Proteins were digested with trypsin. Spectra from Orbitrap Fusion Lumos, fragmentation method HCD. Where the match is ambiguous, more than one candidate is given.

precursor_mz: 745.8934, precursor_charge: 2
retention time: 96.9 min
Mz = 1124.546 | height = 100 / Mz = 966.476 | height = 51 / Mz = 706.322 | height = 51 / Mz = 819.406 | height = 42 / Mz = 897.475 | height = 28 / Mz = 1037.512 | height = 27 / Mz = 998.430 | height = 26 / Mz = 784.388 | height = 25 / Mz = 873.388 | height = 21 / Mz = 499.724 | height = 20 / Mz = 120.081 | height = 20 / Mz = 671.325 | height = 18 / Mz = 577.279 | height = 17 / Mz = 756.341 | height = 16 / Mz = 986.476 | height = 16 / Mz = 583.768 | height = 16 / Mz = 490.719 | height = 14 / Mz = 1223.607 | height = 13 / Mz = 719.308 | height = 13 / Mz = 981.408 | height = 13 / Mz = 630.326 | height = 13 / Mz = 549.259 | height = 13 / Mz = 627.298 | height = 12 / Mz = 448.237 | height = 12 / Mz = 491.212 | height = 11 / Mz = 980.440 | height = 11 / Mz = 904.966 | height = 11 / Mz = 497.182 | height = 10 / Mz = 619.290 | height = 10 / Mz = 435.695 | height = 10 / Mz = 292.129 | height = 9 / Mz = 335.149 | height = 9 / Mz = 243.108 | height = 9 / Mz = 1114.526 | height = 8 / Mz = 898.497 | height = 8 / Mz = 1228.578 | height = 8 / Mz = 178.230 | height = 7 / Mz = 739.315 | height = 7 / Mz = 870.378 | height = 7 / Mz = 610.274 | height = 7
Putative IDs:
1. FAMVVIAEPLQSW, 55%
Neutral mass: 1489.772 Da
Fragment assignments: 292.13 y2; 630.33 y5; 120.08 imm. F